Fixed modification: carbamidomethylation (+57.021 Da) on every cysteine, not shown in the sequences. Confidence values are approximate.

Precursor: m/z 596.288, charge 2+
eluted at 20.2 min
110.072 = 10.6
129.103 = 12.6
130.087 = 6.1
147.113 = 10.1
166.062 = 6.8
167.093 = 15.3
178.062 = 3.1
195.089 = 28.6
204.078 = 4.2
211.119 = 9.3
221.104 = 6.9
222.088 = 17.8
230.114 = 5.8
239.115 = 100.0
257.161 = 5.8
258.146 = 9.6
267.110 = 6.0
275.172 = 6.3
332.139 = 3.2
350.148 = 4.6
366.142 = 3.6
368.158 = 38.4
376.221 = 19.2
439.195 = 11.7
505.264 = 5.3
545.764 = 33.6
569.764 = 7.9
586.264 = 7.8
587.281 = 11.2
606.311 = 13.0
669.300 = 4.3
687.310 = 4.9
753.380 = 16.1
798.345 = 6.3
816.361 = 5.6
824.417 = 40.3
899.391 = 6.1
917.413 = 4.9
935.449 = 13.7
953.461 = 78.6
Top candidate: THEAFTETQK (high)
Modifications: none
Chemical formula: C51H78N14O19
Monoisotopic mass: 1190.5568 Da
Backbone bonds with an ion: 9 of 9
Organism: Homo sapiens
Order taken from the database: none
Peaks accounted for:
  110.07 immonium H
  129.10 y(1)-H2O
  130.09 y(1)-NH3
  147.11 y(1)
  211.12 a(2)
  221.10 b(2)-H2O
  230.11 int TQ
  239.12 b(2)
  257.16 y(2)-H2O
  258.15 y(2)-NH3
  267.11 int HE
  275.17 y(2)
  350.15 b(3)-H2O
  368.16 b(3)
  376.22 y(3)
  439.20 b(4)
  505.26 y(4)
  545.76 y(9)++
  586.26 b(5)
  587.28 precursor-H2O++
  606.31 y(5)
  669.30 b(6)-H2O
  687.31 b(6)
  753.38 y(6)
  798.35 b(7)-H2O
  816.36 b(7)
  824.42 y(7)
  899.39 b(8)-H2O
  935.45 y(8)-H2O
  953.46 y(8)

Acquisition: The analysed material came from Homo sapiens. Fragmentation mode: HCD.